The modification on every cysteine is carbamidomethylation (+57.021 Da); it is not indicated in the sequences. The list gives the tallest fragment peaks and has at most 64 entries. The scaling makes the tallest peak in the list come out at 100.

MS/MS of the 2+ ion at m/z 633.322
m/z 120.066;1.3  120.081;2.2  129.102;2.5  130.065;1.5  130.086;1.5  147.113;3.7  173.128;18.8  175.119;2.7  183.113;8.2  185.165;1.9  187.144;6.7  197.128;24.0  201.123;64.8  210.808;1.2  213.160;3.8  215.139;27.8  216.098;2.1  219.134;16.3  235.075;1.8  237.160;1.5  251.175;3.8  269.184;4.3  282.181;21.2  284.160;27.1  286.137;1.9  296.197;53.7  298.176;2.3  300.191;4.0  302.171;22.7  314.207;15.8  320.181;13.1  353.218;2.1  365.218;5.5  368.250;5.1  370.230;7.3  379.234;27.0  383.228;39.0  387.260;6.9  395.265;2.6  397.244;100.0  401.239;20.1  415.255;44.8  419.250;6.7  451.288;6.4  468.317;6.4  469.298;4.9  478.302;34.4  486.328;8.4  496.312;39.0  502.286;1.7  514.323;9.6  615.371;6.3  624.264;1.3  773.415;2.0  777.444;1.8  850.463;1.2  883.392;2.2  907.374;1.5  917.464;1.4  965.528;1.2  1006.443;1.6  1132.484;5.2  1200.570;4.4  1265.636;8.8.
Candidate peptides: unassigned
Neutral mass: 1264.629 Da

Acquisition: Origin (species): Candidatus Nitrosocaldus cavascurensis. Experimental condition: material: cell membrane fraction; medium: freshwater medium with 1 mM ammonium chloride and 1 mM pyruvate; setting: bioreactor batch culture at 68 °C, pH 7.0; extract: n-dodecyl-beta-D-maltoside solubilized membrane proteins, blue-native PAGE gel bands. Digestion of the proteins employed trypsin. Data acquired on Q Exactive HF. Processing: isotope clusters collapsed and converted to charge 1; other peaks left as measured.